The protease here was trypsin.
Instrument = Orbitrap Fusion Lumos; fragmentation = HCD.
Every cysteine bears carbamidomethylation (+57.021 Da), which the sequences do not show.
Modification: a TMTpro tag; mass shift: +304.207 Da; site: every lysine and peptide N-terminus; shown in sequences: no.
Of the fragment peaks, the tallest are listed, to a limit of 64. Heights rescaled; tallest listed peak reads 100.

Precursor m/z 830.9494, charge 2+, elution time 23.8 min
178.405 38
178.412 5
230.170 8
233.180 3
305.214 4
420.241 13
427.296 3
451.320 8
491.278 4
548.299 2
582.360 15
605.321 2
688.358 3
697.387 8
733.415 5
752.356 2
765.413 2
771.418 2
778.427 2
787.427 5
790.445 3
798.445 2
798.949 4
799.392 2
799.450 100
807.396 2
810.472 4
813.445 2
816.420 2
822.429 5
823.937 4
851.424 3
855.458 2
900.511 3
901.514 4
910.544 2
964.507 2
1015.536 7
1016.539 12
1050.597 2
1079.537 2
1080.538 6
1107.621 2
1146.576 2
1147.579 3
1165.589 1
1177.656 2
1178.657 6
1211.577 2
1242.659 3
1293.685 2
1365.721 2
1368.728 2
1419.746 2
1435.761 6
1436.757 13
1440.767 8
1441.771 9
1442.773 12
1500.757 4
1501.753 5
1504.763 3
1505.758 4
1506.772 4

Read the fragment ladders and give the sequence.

The precursor is at m/z 830.9494, its charge is 2+, and its neutral mass is 1659.884 Da.

The y-ion series, read from the C-terminus, with a start of 19.018 (water plus a proton):
y1 451.320: +432.302 = K(+304.21)
y2 582.360: +131.040 = M
y3 697.387: +115.027 = D
y4 810.472: +113.085 = L/I
End of the y ladder to MH+: 850.42 = a stretch that the mass alone does not identify

With a proton (1.007) as the starting point, the b ladder from the N-terminus reads:
b1 420.241: +419.234 = D with the terminal +304.21
b2 491.278: +71.037 = A
b3 548.299: +57.021 = G
b4 605.321: +57.022 = G
b5 752.356: +147.035 = M(+15.99)
b6 851.424: +99.068 = V
b7 964.507: +113.083 = L/I
b8 1079.537: +115.030 = D
Step from the final b ion to the whole peptide (MH+ - H2O): 563.34 = perhaps K(+304.21) + M (order unknown)

Peptide matched to the spectrum: DAGGM[+15.9949]VIDMK, computed mass 1659.882 Da. Telling L from I takes more than these masses.

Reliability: 99%
Annotation:
y1	451.320
y2	582.360
y3	697.387
y4	810.472
b1	420.241
b2	491.278
b3	548.299
b4	605.321
b5	752.356
b6	851.424
b7	964.507
b8	1079.537
y9-CH4SO	1177.656
b5-CH4SO	688.358
b6-CH4SO	787.427
b7-CH4SO	900.511
b8-CH4SO	1015.536
b9-CH4SO	1146.576
precursor-CH4SO²⁺	798.949
precursor-NH3²⁺	822.429
cleaved tag	305.214